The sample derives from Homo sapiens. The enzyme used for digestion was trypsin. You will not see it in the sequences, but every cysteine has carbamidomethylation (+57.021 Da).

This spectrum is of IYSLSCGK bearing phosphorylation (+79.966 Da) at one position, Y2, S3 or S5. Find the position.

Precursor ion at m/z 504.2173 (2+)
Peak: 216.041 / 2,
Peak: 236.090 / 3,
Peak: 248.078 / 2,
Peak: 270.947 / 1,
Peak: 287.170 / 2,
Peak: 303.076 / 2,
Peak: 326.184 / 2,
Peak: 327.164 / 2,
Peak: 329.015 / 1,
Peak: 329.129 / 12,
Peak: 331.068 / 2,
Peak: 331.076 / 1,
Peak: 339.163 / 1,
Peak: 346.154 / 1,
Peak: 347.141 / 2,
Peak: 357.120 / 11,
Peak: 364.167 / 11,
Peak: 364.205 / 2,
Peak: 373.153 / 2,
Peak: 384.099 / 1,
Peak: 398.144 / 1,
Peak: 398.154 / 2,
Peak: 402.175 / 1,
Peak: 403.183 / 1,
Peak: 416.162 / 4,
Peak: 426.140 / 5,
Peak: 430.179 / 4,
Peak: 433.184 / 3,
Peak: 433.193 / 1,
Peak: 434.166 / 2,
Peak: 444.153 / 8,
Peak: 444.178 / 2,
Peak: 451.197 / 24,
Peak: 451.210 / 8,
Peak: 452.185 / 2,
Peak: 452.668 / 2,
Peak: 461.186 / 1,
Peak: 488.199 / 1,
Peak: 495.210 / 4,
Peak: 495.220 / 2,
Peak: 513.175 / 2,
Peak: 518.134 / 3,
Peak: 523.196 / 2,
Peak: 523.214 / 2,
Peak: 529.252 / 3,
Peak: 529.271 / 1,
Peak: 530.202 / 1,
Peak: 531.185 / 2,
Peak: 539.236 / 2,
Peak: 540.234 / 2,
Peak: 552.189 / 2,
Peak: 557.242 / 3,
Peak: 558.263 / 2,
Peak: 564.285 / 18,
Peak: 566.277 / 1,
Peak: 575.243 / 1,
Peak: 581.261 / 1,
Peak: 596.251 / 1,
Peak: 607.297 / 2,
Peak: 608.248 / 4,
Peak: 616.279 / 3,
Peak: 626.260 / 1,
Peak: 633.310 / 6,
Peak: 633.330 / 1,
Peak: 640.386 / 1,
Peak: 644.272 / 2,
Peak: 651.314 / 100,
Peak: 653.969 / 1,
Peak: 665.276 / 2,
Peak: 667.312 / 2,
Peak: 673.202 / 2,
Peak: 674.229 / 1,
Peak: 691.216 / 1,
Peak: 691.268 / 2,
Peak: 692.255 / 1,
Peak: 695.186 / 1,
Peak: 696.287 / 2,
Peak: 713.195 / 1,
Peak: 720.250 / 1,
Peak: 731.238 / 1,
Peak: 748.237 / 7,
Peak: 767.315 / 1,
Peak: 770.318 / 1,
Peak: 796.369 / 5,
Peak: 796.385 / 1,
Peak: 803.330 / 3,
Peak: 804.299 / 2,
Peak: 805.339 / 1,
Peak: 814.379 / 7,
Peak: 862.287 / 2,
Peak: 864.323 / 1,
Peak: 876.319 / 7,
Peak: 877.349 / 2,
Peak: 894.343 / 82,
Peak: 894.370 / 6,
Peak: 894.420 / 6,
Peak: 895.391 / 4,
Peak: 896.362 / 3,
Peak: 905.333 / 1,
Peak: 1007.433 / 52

The peptide is IY(ph)SLSCGK, with the modification on Y2. Placement on Y2 fits b(2) at 357.120 and y(6) at 651.314; placement on S3 does not. Fits Y2, not S5: y(4) at 451.197, y(5) at 564.285 and y(6) at 651.314.

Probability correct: 99%
Annotated peaks:
mz,ion
651.314,y(6)
894.343,y(7)
1007.433,precursor
451.197,y(4)
564.285,y(5)
329.129,a(2)
357.120,b(2)
364.167,y(3)
444.153,b(3)
633.310,y(6)-H2O
426.140,b(3)-H2O
416.162,a(3)
495.210,precursor-H2O++
616.279,a(5)
433.184,y(4)-H2O
557.242,b(4)
804.299,b(6)
531.185,internal-Y(ph)SLS
347.141,y(3)-NH3
331.068,internal-Y(ph)S
303.076,internal-Y(ph)S-CO
644.272,b(5)
216.041,imm(Y(ph))
434.166,y(4)-NH3
346.154,y(3)-H2O
626.260,b(5)-H2O